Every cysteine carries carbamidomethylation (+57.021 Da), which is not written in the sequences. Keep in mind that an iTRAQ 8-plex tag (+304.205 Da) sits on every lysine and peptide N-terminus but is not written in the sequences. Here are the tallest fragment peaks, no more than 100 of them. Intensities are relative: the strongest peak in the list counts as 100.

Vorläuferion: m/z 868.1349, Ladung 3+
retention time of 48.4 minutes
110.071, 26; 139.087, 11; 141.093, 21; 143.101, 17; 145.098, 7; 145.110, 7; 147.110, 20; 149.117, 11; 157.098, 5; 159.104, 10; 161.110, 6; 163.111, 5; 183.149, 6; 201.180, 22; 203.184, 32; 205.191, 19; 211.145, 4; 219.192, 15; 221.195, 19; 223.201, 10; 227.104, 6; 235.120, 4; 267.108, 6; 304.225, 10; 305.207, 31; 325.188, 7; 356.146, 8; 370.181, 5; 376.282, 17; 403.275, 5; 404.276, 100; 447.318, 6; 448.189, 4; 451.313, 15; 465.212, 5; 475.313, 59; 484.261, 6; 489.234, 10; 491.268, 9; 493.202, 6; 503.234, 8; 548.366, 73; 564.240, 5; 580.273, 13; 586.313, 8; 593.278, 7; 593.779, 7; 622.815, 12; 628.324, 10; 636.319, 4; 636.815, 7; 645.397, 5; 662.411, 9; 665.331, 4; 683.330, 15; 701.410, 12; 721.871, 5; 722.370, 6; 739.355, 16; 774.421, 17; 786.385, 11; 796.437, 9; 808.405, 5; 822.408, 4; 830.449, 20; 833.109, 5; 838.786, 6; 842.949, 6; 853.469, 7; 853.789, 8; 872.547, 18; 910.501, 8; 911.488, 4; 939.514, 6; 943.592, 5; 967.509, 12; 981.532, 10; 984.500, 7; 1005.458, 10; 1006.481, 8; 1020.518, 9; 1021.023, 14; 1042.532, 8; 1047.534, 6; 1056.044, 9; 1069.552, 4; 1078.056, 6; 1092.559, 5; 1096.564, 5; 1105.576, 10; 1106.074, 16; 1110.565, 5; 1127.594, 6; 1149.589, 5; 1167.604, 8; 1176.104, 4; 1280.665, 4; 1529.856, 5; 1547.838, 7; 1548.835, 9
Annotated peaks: [(451.313, "y1"), (548.366, "y2"), (662.411, "y3"), (872.547, "y5"), (943.592, "y6"), (1110.565, "y7"), (404.276, "b1"), (475.313, "b2"), (701.410, "b4"), (830.449, "b5"), (967.509, "b6"), (484.261, "b6 2+"), (1092.559, "y7-H2O"), (1056.044, "y16-NH3 2+"), (376.282, "a1"), (447.318, "a2"), (939.514, "a6"), (493.202, "int. PEEH"), (110.071, "imm. H")]
Ranking: {"VAPEEHPTLLTEAPLNPK + a calcium ion in place of two protons (+37.947 Da) (site open)": "90%"}
Precursor neutral mass: 2601.383 Da

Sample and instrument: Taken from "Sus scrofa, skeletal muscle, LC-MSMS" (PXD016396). Species: Sus scrofa domesticus. Recorded for this sample: run type: fraction series; strain: Duroc x Landrace x Large White crossbred; material: longissimus dorsi skeletal muscle; multiplexed diets: control (1.31% lysine), lysine deficiency (0.83% lysine), lysine rescue, pooled reference; fraction: 12. Proteins were digested with trypsin. Fragment spectra were generated by HCD and measured on Orbitrap Fusion.